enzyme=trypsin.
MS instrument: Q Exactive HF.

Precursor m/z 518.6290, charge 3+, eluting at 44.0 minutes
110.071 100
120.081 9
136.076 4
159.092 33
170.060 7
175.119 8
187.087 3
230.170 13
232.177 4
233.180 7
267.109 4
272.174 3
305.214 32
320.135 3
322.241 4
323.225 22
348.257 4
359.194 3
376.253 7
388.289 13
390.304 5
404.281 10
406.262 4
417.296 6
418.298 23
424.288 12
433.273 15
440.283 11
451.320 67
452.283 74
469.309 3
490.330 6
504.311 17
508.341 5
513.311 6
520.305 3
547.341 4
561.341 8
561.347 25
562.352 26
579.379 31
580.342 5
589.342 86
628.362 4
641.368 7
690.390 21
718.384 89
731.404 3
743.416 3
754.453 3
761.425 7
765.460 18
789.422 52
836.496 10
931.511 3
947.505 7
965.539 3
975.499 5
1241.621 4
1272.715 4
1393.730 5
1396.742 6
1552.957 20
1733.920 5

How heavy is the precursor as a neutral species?
1552.865 Da = 3 × (m/z − 1.00728).

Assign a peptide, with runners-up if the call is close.
(tmtpro)-FHEAWQK(tmtpro) [secure]

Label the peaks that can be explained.
110.071 = immonium H, 120.081 = immonium F, 159.092 = immonium W, 267.109 = int(HE), 305.214 = whole tag, 424.288 = a1+, 451.320 = y1+, 452.283 = b1+, 561.347 = a2+, 562.352 = y2-NH3+, 579.379 = y2+, 589.342 = b2+, 690.390 = a3+, 718.384 = b3+, 761.425 = a4+, 765.460 = y3+, 789.422 = b4+, 836.496 = y4+, 947.505 = a5+, 965.539 = y5+, 975.499 = b5+

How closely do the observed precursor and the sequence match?
The expected m/z is 518.6289, making the error +0.3 ppm.

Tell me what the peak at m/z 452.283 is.
The ion observed at m/z 452.283 is b1+. It represents the first residue (F), charge 1+.

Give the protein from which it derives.
CTP synthase 2 (Ctps2, Q5U2N0), residues 354 to 360.